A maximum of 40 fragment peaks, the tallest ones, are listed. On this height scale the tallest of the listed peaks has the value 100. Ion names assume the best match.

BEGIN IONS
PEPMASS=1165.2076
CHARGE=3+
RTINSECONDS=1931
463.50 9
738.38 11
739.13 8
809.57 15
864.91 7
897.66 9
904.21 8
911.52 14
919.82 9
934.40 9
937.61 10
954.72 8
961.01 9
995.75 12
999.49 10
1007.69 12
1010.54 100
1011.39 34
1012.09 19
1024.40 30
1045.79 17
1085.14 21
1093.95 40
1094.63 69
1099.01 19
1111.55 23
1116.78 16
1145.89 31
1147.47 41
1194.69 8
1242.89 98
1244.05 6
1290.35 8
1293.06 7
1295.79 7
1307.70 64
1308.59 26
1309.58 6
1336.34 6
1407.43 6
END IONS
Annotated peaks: {"738.38": "y_4", "809.57": "y_5", "911.52": "b_6", "937.61": "y_6", "1007.69": "b_18-H3PO4^2+", "1010.54": "b_7", "1011.39": "b_7 iso1", "1012.09": "b_17-H2O^2+", "1024.40": "y_7", "1045.79": "y_18^2+", "1085.14": "y_19-H2O^2+", "1093.95": "y_19^2+", "1111.55": "y_8", "1194.69": "b_9", "1242.89": "y_22^2+", "1295.79": "y_10", "1307.70": "b_10", "1308.59": "b_10 iso1"}
Ranking:
1) [+229.1629]-TSTYDNVPSLPGS[+79.9663]PGEEASALSSQAC[+57.0215]DSK[+229.1629] 0.75
2) [+229.1629]-TSTYDNVPSLPGSPGEEAS[+79.9663]ALSSQAC[+57.0215]DSK[+229.1629] 0.15
The peaks do not settle the modification site.
Protein: Rho GTPase-activating protein 25 (ARHGAP25, P42331); Residues: 499-527

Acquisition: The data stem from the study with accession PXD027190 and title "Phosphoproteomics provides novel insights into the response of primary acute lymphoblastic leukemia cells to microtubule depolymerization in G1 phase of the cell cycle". The biological source of the sample is Homo sapiens. The study asks which protein expression and phosphorylation changes follow microtubule depolymerization by vincristine in G1-phase primary acute lymphoblastic leukemia cells. Elutriated G1 cells were treated with vehicle or vincristine for 12 h, with or without palbociclib pretreatment to block death induction, in biological triplicate and measured by TMT-multiplexed phosphoproteomics and total proteomics. RIPA lysis, FASP trypsin/LysC digestion, TMT10-plex labelling, TiO2 and Fe-NTA phosphopeptide enrichment, basic pH RP fractionation into 18 super-fractions, nanoLC C18, Orbitrap Fusion Lumos SPS-MS3. Sample details: strain: ALL-5 primary acute lymphoblastic leukemia cells; material: cells (G1 phase, elutriated); health: acute lymphoblastic leukemia; medium: Iscove's Modified Dulbecco's Medium with supplements; extract: phosphopeptide enriched (TiO2 and Fe-NTA). Proteins were digested with trypsin. The peptides were measured on Orbitrap Fusion Lumos. The fragment scans are low resolution (about ±0.5 m/z).